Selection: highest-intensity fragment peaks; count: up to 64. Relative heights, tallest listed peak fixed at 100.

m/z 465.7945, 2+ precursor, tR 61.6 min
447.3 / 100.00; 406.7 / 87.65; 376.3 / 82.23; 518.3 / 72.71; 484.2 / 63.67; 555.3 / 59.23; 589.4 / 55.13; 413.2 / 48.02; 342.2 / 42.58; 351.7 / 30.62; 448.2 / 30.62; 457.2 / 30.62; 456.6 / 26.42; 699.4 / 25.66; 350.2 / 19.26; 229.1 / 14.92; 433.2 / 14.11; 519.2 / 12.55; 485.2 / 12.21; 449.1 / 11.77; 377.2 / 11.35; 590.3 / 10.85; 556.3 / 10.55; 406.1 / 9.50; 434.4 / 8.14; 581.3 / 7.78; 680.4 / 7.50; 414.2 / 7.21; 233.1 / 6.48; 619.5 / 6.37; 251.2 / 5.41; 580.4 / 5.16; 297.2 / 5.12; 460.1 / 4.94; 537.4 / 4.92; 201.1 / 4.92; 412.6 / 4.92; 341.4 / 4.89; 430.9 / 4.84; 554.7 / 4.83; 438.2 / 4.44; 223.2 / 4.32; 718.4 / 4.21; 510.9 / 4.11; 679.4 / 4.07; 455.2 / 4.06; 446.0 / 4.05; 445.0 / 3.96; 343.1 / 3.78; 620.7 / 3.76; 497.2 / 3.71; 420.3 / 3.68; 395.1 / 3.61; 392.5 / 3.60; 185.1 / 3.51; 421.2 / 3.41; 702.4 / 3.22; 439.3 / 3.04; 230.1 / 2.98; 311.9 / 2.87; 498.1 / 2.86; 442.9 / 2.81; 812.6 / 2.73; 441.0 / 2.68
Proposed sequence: DLLAAAK(tmt)
Match confidence: 80%
Other contenders: DIIAAAK(tmt) [20%]
Peak assignments, taking the likeliest candidate:
201.1: a2
229.1: b2
342.2: b3
351.7: y5 2+
376.3: y1
377.2: y1 13C
395.1: b4-H2O
413.2: b4
414.2: b4 13C
447.3: y2
448.2: y2 13C
457.2: p-H2O 2+
484.2: b5
485.2: b5 13C
518.3: y3
519.2: y3 13C
555.3: b6
556.3: b6 13C
589.4: y4
590.3: y4 13C
702.4: y5

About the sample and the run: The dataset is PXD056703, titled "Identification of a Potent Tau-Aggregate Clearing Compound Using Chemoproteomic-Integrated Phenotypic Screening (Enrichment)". The sample was prepared from Homo sapiens. Conditions of this sample: strain: SH-SY5Y; material: cell lysate; extract: streptavidin enrichment of probe-labelled proteins. Peptides were produced with trypsin as the protease. Precursors were fragmented using CID; instrument: Orbitrap Fusion Lumos. Fragment tolerance: 0.5 m/z.